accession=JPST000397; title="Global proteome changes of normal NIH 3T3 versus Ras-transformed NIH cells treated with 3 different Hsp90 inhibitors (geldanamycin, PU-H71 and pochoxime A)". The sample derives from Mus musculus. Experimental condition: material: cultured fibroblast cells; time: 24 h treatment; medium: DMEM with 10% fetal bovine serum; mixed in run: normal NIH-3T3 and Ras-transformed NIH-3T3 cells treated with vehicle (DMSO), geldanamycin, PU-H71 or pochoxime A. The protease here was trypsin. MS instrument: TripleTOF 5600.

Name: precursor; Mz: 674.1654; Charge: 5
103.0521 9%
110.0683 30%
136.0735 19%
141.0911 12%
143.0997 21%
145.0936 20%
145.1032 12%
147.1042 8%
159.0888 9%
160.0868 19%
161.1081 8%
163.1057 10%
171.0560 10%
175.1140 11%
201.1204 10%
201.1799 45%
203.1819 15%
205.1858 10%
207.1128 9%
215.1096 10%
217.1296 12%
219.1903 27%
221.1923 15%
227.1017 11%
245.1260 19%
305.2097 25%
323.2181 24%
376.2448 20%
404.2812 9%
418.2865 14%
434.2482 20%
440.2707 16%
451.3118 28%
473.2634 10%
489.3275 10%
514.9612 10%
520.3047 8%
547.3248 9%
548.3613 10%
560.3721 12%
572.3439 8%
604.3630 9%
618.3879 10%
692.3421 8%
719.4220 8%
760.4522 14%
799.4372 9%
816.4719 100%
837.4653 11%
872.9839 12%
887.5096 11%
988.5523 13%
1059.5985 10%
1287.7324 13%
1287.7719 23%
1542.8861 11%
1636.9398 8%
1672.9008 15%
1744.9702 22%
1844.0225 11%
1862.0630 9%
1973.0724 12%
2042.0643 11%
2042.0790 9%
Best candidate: [+304.2054]-EIGHK[+304.2054]NPSAMAVESFTATAPFVQIGR
Probability correct: 99%
Chemical formula: C136[13C]14H240N40[15N]2O43S
Precursor mass error: -3.2 ppm
Cleavages seen: 14 of 25
Protein match: Transmembrane protein 43 (Tmem43, Q9DBS1)
Position in protein: 164-189
Taxon: Mus musculus
Observed mass: 3365.791 Da
Order taken from the database: I2-G3, H4-N6, P7-A9, S14-T16, V22-R26
Interpreted peaks: y7 at 816.4719; cleaved tag at 305.2097; b6 at 1287.7719; b11 at 1744.9702; b1 at 434.2482; y9 at 988.5523; b11²⁺ at 872.9839; b13 at 1973.0724; y8 at 887.5096; b12 at 1844.0225; b10²⁺ at 837.4653; b9 at 1542.8861; y2-NH3 at 215.1096; b9³⁺ at 514.9612; y10 at 1059.5985; b14-H2O at 2042.0790; b3 at 604.3630; y7-NH3 at 799.4372; y5 at 572.3439; y6 at 719.4220